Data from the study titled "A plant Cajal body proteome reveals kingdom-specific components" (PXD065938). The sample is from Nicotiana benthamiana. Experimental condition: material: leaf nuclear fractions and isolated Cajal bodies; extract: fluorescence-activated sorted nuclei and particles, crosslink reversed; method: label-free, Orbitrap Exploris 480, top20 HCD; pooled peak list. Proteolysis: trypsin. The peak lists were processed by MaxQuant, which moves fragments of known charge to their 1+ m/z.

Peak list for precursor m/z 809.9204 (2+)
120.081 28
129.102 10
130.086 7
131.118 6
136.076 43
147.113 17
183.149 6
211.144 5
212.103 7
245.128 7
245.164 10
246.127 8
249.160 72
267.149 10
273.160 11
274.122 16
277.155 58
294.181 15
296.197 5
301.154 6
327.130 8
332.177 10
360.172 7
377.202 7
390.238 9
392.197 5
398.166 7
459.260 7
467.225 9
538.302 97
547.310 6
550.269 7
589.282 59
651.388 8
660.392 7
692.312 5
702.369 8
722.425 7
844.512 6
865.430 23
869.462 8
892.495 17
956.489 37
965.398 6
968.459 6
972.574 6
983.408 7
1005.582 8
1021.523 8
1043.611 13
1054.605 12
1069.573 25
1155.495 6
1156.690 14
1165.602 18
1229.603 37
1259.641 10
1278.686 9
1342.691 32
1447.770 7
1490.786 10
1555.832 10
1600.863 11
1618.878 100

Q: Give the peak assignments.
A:
y1 +K: 147.11
y2 +F: 294.18
y4 +PF: 538.30
y5 +L: 651.39
y6 +A: 722.43
y7 +M(+15.99): 869.46
y8 +S: 956.49
y9 +L: 1069.57
y10 +C(+57.02): 1229.60
y11 +L: 1342.69
b2 +YI: 277.16
b3 +L: 390.24
b4 +C(+57.02): 550.27
b8: 968.46
y1-H2O: 129.10
y1-NH3: 130.09
y8-CH4SO: 892.50
y9-CH4SO: 1005.58
y10-CH4SO: 1165.60
y11-CH4SO: 1278.69
a2: 249.16
LP-CO internal: 183.15
LP internal: 211.14
PF internal: 245.13
LC(+57.02)-CO internal: 246.13
LC(+57.02) internal: 274.12
PFF internal: 392.20
immonium F: 120.08
immonium Y: 136.08

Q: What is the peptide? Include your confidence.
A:
1) YILC(+57.02)LSM(+15.99)ALPFFK (prob. 99%)